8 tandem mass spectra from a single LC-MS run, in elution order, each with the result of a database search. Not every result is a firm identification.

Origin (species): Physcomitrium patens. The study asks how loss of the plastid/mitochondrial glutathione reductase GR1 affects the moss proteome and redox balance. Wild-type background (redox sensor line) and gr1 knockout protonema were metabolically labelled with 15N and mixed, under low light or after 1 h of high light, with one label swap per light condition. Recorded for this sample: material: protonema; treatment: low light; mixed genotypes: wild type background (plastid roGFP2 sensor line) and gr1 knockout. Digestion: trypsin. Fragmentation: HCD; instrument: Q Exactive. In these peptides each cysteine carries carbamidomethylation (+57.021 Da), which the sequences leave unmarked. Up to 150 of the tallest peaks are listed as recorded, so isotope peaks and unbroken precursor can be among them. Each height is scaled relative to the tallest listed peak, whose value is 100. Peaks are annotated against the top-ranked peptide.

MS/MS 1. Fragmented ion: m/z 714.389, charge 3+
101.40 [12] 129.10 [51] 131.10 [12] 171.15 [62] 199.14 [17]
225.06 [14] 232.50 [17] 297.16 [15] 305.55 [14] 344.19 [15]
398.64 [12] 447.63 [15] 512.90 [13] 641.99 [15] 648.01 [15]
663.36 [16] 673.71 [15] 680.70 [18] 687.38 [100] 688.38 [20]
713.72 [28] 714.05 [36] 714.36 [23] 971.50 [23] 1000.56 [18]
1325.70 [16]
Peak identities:
687.38,y7
344.19,y7^2+
1000.56,y10
1325.70,y13
663.36,y13^2+
680.70,y19^3+
199.14,b2
171.15,a2
713.72,p^3+
688.38,y7 iso1
714.05,p^3+ iso1
Candidate peptides: {"VVEQETKPIDGQKPGTSGLR with an M+2 precursor": "60%"}

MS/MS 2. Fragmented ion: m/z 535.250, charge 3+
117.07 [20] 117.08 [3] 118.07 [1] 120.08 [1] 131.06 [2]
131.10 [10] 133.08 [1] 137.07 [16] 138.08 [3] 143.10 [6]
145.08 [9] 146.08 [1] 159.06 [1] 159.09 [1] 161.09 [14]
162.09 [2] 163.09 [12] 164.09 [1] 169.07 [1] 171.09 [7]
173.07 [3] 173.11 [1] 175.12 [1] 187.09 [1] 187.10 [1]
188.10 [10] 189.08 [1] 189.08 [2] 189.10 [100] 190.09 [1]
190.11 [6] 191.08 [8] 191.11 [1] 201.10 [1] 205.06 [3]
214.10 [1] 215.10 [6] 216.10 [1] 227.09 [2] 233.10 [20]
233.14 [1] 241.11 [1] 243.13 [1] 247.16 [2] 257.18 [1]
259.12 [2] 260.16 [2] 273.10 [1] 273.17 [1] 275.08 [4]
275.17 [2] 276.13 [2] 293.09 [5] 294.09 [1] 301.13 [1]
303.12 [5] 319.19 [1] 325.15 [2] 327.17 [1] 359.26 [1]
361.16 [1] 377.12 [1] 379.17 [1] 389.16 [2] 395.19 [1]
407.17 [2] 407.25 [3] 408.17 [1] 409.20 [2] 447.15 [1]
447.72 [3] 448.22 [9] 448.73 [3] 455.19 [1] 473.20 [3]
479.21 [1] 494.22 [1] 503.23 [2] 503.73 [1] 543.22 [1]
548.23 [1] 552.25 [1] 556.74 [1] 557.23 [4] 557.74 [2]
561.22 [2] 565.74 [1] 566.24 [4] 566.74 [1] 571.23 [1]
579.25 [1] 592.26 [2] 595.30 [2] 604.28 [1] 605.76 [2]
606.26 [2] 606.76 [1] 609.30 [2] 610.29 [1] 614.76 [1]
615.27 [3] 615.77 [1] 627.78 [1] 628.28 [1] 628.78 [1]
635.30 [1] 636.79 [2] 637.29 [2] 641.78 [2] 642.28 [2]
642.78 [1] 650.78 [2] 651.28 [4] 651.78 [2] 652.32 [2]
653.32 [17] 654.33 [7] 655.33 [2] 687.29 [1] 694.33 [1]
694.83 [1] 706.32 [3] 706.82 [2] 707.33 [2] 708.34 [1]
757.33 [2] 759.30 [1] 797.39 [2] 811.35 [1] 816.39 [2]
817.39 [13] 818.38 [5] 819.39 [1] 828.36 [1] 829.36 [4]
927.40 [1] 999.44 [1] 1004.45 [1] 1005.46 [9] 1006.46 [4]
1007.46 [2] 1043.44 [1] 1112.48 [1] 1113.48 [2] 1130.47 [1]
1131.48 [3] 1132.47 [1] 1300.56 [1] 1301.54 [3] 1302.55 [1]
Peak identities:
188.10,y5^2+
637.29,y18^2+
828.36,b9
999.44,b12
1113.48,b14
557.23,b14^2+
757.33,y12-NH3
628.78,y18-NH3^2+
811.35,b9-NH3
605.76,b16-NH3^2+
557.74,b14^2+ iso1
606.26,b16-NH3^2+ iso1
606.76,b16-NH3^2+ iso2
829.36,b9 iso1
Candidate peptides: {"GRDGGGDRGGGGGGGGGGGGK with an M+2 precursor": "30%"}

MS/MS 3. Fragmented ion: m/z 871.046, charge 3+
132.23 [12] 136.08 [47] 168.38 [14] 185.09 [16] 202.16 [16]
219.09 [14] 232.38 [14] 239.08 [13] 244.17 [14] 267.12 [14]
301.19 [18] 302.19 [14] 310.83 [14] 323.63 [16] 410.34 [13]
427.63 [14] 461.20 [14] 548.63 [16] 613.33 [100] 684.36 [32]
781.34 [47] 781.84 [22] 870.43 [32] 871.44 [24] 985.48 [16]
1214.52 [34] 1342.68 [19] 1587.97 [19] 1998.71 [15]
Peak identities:
244.17,y2
301.19,y3
613.33,y7
684.36,y8
1214.52,y14
781.34,y17^2+
267.12,a2
185.09,int PS
136.08,imm. Y
781.84,y17^2+ iso1
Candidate peptides: {"MYQGGAGGAAGGAPSYGGDDDAAPSGAGPK with an M+1 precursor": "60%"}

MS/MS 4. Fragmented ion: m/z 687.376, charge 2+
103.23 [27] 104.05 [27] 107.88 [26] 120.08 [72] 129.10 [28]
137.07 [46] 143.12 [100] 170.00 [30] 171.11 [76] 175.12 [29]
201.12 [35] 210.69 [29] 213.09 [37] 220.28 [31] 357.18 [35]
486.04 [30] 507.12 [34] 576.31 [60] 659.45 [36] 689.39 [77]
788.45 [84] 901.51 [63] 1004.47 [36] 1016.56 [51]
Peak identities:
175.12,y1
576.31,y6
689.39,y7
788.45,y8
1016.56,y10
357.18,b3
201.12,a2
Candidate peptides: {"DLQEVVLVGGSTR with an M+1 precursor": "85%"}
Formula: C58H101N17O21

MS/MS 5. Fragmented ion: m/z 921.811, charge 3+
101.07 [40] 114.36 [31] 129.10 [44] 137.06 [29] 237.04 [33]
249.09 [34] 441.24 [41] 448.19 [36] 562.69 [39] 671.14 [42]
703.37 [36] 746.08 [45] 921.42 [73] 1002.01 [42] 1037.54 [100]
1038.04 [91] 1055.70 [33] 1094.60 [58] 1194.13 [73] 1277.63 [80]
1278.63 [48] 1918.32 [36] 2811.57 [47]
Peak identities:
1277.63,y11
703.37,y12^2+
1002.01,y17^2+
1037.54,y18^2+
249.09,b2
448.19,b4
129.10,y1-H2O
441.24,int QAQL
101.07,imm. Q
1038.04,y18^2+ iso1
1278.63,y11 iso1
Candidate peptides: {"M(ox)TQAQLAQLINEKPQIVQEYESGK with an M+1 precursor": "85%"}
Formula: C119H196N32O41S

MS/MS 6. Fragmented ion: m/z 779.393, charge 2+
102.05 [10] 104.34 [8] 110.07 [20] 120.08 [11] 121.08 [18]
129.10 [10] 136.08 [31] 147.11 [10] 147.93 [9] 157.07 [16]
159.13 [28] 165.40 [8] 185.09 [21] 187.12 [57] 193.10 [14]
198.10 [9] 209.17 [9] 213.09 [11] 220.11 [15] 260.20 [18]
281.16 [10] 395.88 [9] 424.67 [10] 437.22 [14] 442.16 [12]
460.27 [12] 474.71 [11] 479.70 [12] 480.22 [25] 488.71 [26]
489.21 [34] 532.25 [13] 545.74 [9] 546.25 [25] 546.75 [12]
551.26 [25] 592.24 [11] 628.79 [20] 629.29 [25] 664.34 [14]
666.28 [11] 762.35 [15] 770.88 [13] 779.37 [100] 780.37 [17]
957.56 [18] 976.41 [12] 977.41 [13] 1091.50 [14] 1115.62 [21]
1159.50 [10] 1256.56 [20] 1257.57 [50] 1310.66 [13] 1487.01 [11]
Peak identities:
147.11,y1
260.20,y2
460.27,y4
957.56,y9
1115.62,y11
213.09,b2
442.16,b4
129.10,y1-H2O
664.34,y13-NH3^2+
185.09,a2
102.05,imm. E
Candidate peptides: {"DPNDGTEAALLAELK with an M+1 precursor": "80%"}

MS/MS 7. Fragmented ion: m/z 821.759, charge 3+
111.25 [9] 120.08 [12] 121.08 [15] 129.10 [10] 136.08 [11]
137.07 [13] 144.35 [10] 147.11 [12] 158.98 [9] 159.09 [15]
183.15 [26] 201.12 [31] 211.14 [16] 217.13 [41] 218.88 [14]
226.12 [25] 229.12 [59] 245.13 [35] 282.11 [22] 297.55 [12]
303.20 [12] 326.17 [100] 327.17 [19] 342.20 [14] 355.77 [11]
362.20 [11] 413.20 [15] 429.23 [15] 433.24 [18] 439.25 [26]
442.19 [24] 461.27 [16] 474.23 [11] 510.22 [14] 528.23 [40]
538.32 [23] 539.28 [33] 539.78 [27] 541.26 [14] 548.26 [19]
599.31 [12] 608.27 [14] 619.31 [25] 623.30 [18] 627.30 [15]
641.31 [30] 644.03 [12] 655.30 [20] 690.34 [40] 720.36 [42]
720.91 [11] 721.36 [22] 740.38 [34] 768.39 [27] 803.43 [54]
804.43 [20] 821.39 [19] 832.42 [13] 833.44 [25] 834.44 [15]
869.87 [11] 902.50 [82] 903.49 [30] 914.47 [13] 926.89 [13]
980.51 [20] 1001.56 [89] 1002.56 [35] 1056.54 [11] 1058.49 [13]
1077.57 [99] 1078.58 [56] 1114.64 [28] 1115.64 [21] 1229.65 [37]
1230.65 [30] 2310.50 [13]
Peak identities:
147.11,y1
362.20,y4
433.24,y5
548.26,y6
619.31,y7
720.36,y8
833.44,y9
980.51,y10
1077.57,y11
539.28,y11^2+
229.12,b2
342.20,b3
429.23,b4
1058.49,b10
129.10,y1-H2O
914.47,y18-NH3^2+
599.31,b6-H2O
201.12,a2
327.17,int TPQ
442.19,int PQTD
541.26,int PQTDV
655.30,int PQTDVN
120.08,imm. F
539.78,y11^2+ iso1
834.44,y9 iso1
1078.58,y11 iso1
Candidate peptides: {"VELSSTPQTDVNLPFITADASGAK with an M+2 precursor": "98%"}
Formula: C107H173N27O39

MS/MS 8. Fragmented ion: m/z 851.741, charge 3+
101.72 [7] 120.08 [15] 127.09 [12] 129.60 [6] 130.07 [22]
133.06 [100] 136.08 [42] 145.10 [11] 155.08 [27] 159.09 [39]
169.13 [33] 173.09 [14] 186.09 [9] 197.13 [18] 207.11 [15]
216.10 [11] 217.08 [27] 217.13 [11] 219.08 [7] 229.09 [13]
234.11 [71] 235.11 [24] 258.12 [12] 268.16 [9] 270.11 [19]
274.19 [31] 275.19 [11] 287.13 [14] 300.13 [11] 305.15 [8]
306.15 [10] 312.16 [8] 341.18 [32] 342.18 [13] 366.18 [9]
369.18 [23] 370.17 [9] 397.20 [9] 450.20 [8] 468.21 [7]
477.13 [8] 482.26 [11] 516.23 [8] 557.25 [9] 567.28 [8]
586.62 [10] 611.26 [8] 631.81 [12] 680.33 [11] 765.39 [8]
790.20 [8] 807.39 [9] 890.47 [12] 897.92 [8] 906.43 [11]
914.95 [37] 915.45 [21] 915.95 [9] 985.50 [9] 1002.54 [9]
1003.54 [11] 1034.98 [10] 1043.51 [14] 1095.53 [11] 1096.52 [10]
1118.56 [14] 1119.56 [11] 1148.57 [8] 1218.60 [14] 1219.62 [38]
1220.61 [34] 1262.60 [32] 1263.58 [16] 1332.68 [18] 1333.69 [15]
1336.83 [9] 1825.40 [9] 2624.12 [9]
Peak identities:
133.06,y1
234.11,y2
305.15,y3
468.21,y4
155.08,b2
268.16,b3
397.20,b4
1262.60,b12
631.81,b12^2+
680.33,b13^2+
765.39,b15^2+
914.95,b18^2+
1043.51,b20^2+
216.10,y2-H2O
217.08,y2-NH3
287.13,y3-H2O
450.20,y4-H2O
906.43,b18-NH3^2+
1034.98,b20-NH3^2+
127.09,a2
145.10,int AT-CO
169.13,int PV-CO
173.09,int AT
186.09,int AN
197.13,int PV
207.11,int AY-CO
229.09,int NN
235.11,int AY
258.12,int AW
300.13,int ANN
306.15,int AYA
312.16,int DPV
366.18,int DHL
136.08,imm. Y
159.09,imm. W
915.45,b18^2+ iso1
915.95,b18^2+ iso2
Candidate peptides: {"GPLENLSDHLADPVANNAWAYATN": "90%"}
Formula: C112H165N31O38
From protein: Chlorophyll a-b binding protein, chloroplastic (LOC112290542, A9S6S7)
Protein positions: 235-258
Taxon: Physcomitrium patens
Peptide ends: one end was not made by the enzyme